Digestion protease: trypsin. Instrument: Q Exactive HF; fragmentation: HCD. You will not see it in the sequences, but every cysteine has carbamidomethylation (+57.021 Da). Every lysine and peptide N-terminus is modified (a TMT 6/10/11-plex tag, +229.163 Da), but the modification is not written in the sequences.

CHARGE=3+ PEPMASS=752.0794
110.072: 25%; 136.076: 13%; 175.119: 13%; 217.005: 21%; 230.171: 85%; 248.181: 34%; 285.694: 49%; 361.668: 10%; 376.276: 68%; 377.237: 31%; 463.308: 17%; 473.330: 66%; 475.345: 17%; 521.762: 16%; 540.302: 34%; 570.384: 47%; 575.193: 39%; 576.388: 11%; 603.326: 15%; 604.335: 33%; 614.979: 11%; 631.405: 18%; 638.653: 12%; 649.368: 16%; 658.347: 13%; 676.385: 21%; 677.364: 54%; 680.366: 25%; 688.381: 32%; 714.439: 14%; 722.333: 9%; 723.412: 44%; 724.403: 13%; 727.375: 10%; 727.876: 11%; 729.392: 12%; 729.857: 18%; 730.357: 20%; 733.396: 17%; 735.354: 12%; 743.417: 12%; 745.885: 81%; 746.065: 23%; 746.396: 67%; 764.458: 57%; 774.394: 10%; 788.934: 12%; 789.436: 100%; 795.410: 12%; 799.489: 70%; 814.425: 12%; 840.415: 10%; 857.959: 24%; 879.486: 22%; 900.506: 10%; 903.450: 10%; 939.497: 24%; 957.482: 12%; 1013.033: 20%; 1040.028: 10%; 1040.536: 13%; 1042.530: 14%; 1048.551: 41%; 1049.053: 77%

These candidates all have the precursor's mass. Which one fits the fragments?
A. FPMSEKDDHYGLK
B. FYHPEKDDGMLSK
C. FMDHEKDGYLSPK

B.

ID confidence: almost certain
Interpreted peaks:
110.072  immonium H
136.076  immonium Y
230.171  whole tag
376.276  y_1
377.237  b_1
463.308  y_2
540.302  b_2
576.388  y_3
649.368  a_3
676.385  y_8^2+
677.364  b_3
688.381  b_7^2+
745.885  b_8^2+
746.065  precursor-H2O^3+
746.396  precursor-NH3^3+
764.458  y_5
774.394  b_9^2+
789.436  y_10^2+
857.959  y_11^2+
879.486  y_6
903.450  b_5
939.497  y_12^2+